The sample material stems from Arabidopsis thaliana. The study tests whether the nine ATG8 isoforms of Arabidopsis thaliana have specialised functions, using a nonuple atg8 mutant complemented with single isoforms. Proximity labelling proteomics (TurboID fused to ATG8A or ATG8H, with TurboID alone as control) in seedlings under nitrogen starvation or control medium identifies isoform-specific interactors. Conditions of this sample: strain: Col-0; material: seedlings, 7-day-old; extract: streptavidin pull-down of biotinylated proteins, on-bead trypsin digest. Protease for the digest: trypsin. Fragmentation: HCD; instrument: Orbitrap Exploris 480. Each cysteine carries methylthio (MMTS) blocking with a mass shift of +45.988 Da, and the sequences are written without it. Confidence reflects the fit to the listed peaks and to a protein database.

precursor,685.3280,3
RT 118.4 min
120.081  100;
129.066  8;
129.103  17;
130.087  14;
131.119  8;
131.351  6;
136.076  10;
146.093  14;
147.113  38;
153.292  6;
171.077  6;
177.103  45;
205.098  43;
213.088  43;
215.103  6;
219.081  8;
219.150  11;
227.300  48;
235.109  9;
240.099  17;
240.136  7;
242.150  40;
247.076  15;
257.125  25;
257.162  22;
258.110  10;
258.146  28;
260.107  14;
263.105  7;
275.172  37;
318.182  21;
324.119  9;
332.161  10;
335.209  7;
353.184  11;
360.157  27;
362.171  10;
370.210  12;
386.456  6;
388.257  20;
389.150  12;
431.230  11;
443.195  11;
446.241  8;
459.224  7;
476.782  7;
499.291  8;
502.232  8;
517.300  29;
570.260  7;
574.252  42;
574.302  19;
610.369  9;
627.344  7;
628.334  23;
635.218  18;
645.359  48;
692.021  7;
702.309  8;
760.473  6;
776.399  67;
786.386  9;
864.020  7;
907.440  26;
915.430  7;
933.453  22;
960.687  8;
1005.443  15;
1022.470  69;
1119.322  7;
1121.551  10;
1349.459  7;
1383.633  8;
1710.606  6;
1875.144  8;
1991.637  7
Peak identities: y1 +K = 147.113; y2 +Q = 275.172; y3 +I = 388.257; y4 +E = 517.300; y5 +Q = 645.359; y6 +M = 776.399; y7 +M = 907.440; y8 +N(+0.98) = 1022.470; y11 +DFV = 1383.633; b2 +GF = 205.098; b3 +L = 318.182; b4 +Q = 446.241; b5 +Q = 574.302; b7 +PD = 786.386; b8 +F = 933.453; y1-H2O = 129.103; y1-NH3 = 130.087; y2-H2O = 257.162; y2-NH3 = 258.146; y4-H2O = 499.291; y5-H2O = 627.344; y5-NH3 = 628.334; y8-NH3 = 1005.443; b8-H2O = 915.430; a2 = 177.103; int PD = 213.088; int VN(+0.98) = 215.103; int N(+0.98)M-CO = 219.081; int DF-CO = 235.109; int QE-H2O = 240.099; int LQ = 242.150; int N(+0.98)M = 247.076; int QQ = 257.125; int QE = 258.110; int MQ = 260.107; int DF = 263.105; int PDF = 360.157; int DFV = 362.171; int LQQ = 370.210; int MQE = 389.150; int PDFV = 459.224; int MQEI = 502.232; int PDFVN(+0.98) = 574.252; immonium F = 120.081
Interpretation: GFLQQPDFVN(+0.98)MMQEIQK
Confidence: 0.99
Also possible: nothing close
Theoretical neutral mass: 2052.9649 Da
Error: -1.3 ppm
Cleavages seen: 15 of 16
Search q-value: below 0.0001
Stretches of unproven order: G1-F2